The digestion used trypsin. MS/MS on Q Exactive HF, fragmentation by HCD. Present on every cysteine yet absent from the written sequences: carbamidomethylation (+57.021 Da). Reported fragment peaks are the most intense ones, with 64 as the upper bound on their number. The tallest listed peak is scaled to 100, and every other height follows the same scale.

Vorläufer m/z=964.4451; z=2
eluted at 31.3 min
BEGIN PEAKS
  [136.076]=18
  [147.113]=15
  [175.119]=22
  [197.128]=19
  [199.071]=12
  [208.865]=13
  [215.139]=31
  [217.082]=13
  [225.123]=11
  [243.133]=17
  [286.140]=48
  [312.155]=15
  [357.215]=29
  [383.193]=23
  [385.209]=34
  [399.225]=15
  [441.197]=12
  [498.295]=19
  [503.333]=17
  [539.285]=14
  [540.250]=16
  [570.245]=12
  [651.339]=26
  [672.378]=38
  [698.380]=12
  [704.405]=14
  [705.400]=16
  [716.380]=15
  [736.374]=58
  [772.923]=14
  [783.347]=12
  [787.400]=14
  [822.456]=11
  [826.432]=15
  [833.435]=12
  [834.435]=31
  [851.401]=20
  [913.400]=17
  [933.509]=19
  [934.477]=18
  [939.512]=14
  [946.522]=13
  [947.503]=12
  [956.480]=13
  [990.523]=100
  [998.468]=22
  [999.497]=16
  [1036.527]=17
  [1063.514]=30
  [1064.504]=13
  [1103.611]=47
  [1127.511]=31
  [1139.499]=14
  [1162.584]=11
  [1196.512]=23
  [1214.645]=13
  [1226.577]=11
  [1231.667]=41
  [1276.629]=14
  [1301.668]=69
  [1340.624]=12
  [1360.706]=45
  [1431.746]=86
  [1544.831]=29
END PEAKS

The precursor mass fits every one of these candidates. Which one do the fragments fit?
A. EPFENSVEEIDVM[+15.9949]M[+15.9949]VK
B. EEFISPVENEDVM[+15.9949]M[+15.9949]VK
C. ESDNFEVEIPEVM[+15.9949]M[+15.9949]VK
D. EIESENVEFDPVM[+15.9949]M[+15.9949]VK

D, sequence EIESENVEFDPVM[+15.9949]M[+15.9949]VK.

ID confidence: 0.90
Annotated peaks: y1 = 147.113, y4 = 540.250, y6 = 736.374, y7 = 851.401, y8 = 998.468, y9 = 1127.511, y10 = 1226.577, y11 = 1340.624, b2 = 243.133, y6-CH4SO = 672.378, y7-CH4SO = 787.400, y8-CH4SO = 934.477, y9-CH4SO = 1063.514, y10-CH4SO = 1162.584, y11-CH4SO = 1276.629, b2-H2O = 225.123, b4-H2O = 441.197, b5-H2O = 570.245, b7-H2O = 783.347, a2 = 215.139